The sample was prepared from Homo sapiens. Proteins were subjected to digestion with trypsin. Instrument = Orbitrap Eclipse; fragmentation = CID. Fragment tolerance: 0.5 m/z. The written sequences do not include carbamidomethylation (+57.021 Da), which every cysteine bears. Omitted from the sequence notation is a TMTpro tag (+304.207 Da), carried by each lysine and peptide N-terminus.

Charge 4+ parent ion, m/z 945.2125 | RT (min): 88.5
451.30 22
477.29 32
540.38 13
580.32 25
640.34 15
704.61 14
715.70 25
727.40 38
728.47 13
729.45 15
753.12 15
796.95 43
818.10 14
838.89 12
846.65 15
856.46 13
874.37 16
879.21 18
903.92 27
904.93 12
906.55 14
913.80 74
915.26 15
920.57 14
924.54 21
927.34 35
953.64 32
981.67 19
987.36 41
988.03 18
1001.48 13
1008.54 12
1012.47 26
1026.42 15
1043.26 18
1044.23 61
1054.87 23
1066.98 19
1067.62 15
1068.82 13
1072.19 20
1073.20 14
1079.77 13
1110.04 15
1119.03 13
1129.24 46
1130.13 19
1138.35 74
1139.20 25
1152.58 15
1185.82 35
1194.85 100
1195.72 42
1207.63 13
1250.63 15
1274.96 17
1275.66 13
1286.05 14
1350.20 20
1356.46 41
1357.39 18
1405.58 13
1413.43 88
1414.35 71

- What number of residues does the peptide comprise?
  26 residues long.

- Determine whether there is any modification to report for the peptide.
  None to report.

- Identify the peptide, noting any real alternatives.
  VDILENQTMDNHMQLGMICYNPEFEK
Confidence in the match: 0.99
Other candidates: nothing close

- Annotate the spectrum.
  451.30 is y1 +K | 580.32 is y2 +E | 727.40 is y3 +F | 856.46 is y4 +E | 953.64 is y5 +P | 477.29 is y5(2+) | 1067.62 is y6 +N | 818.10 is y10(2+) | 874.37 is b5 | 987.36 is b14(2+) | 1044.23 is b15(2+) +L | 1138.35 is b17(2+) +GM | 1194.85 is b18(2+) +I | 1274.96 is b19(2+) +C | 1356.46 is b20(2+) +Y | 1413.43 is b21(2+) +N | 1129.24 is b17-H2O(2+) | 1185.82 is b18-H2O(2+) | 846.65 is y11(2+) or a5 | 728.47 is y3+i | 1068.82 is y6+i